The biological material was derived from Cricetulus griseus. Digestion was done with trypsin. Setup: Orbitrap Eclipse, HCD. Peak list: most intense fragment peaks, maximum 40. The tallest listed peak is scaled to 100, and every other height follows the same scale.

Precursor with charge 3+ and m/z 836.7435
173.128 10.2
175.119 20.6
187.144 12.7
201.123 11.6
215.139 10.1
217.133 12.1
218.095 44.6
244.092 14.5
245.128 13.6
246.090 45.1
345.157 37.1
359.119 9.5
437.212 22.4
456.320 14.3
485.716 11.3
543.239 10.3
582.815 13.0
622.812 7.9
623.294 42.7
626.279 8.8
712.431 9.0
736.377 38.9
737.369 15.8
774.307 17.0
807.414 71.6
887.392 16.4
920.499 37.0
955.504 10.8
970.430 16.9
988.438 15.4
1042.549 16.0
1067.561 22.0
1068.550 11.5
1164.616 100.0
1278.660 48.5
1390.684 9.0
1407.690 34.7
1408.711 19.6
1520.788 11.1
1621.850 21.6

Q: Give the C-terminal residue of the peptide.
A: That is arginine (R).

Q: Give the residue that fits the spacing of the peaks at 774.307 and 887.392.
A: A residue mass of 113.084, that of leucine or isoleucine (L/I), matches the observed gap of 113.085.

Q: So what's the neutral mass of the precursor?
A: 2507.209 Da, which is the difference m/z − 1.00728 multiplied by 3.

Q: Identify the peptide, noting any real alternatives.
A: {"NMVDAGDAITIENPFLALWFDR": 0.99}

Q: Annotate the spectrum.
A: y1 (175.119); int. IT-CO (187.144); int. IT (215.139); int. PF-CO (217.133); a2 (218.095); int. EN (244.092); int. PF (245.128); b2 (246.090); b3 (345.157); int. DAGD (359.119); y3 (437.212); y9^2 (582.815); y4 (623.294); y5 (736.377); b8 (774.307); y6 (807.414); b9 (887.392); y7 (920.499); b10-H2O (970.430); b10 (988.438); y8 (1067.561); y9 (1164.616); y10 (1278.660); y11-NH3 (1390.684); y11 (1407.690); y12 (1520.788); y13 (1621.850)

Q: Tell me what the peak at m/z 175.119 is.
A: The signal at m/z 175.119 is annotated y1: the last residue (R), charge 1+.

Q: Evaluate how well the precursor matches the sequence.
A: The expected m/z is 836.7458, making the error -2.7 ppm.

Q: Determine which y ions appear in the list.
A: y1, y3, y4, y5, y6, y7, y8, y9, y10, y11, y12 and y13.